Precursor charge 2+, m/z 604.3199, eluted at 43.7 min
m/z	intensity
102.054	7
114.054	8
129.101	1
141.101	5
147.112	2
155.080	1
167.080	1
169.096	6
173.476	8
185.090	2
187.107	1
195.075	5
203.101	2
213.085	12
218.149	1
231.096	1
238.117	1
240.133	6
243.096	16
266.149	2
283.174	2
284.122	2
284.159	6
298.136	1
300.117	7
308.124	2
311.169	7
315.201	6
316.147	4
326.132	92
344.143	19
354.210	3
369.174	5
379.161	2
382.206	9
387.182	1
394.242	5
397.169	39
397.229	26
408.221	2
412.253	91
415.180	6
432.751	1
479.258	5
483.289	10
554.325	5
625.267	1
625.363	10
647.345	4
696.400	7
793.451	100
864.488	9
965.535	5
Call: [Acetyl]-AETAPAAAAPPAK 0.99
PTMs: acetylation on the N-terminus | Elemental formula: C53H86N14O18 | Precursor error: +0.7 ppm | Explained intensity: 90% | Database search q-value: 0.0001 | Neutral mass: 1206.625 Da | Stretches of unproven order: none
Peak identities:
immonium E 102.054
b1 114.054
y1-H2O 129.101
int. AP-CO 141.101
y1 147.112
int. AP 169.096
int. ET-CO 203.101
int. ET-H2O 213.085
y2 218.149
int. ET 231.096
int. APA 240.133
b2 243.096
int. APP 266.149
int. APAA 311.169
y3 315.201
a3 316.147
b3-H2O 326.132
b3 344.143
int. PAAAA 382.206
a4 387.182
y4-H2O 394.242
b4-H2O 397.169
y9²⁺ 397.229
y4 412.253
b4 415.180
y10²⁺ 432.751
int. PAAAAP 479.258
y5 483.289
y6 554.325
y7 625.363
y8 696.400
y9 793.451
y10 864.488
y11 965.535

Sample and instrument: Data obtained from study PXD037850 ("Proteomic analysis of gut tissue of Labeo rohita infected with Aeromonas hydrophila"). Taxon: Labeo rohita. Recorded for this sample: material: intestine tissue; treatment: vehicle (PBS injection); time: 48 hours post infection. Digestion was done with trypsin. Recorded with HCD fragmentation (instrument: Orbitrap Fusion).